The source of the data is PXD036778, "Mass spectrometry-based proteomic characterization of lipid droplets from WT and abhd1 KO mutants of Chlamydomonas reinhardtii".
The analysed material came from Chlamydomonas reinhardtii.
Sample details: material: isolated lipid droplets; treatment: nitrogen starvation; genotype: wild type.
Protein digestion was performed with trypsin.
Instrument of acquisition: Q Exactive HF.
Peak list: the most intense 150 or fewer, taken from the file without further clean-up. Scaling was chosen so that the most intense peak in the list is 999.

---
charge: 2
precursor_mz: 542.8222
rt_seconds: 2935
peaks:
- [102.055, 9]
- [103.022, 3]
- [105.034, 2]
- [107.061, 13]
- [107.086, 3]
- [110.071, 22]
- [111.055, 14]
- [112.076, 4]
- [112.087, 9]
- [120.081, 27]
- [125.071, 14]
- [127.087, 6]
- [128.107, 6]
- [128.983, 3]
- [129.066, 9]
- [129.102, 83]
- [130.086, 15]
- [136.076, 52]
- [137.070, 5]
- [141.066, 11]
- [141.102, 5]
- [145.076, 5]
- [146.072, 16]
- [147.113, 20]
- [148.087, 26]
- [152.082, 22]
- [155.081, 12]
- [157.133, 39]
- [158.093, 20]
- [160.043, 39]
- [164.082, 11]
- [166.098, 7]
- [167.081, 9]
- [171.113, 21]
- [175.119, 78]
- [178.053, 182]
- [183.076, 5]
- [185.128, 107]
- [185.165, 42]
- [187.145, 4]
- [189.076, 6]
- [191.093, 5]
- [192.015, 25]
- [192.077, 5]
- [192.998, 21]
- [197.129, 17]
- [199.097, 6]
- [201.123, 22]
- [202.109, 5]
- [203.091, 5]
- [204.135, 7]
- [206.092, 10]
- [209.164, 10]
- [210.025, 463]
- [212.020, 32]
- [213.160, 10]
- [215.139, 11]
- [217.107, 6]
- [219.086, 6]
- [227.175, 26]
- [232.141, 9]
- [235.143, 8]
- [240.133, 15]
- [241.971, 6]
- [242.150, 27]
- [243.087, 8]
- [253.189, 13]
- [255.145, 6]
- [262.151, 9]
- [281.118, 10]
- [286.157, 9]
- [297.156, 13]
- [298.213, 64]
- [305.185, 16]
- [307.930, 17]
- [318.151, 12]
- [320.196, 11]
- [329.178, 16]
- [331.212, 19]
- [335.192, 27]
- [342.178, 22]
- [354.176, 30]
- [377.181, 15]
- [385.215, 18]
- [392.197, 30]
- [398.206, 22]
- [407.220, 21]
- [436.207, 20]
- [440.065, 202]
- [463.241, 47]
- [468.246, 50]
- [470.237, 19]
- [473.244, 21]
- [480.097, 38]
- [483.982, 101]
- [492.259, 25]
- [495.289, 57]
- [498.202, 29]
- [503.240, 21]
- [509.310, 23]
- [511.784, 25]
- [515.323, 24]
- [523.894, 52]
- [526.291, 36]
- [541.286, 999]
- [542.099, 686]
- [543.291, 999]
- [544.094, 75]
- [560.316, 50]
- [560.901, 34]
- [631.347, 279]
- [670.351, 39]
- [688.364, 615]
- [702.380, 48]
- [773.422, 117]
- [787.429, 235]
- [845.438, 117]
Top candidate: ALLVGPAGATSK
How sure: high, 98%
Molecular formula: C48H85N13O15 | Share of listed intensity explained: 22% | Bond coverage: 6 of 11 | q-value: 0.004 | From protein: Nucleosome assembly protein (CHLRE_02g095082v5, A0A2K3E1Q3) | Taxon: Chlamydomonas reinhardtii | Observed mass: 1083.630 Da
Ions assigned:
mz,ion
688.364,y(8)
631.347,y(7)
787.429,y(9)
185.128,b(2)
129.102,y(1)-H2O
298.213,b(3)
157.133,a(2)
670.351,y(8)-H2O
335.192,y(3)
398.206,internal PAGAT
147.113,y(1)
385.215,y(9)-H2O++
130.086,y(1)-NH3
297.156,internal PAGA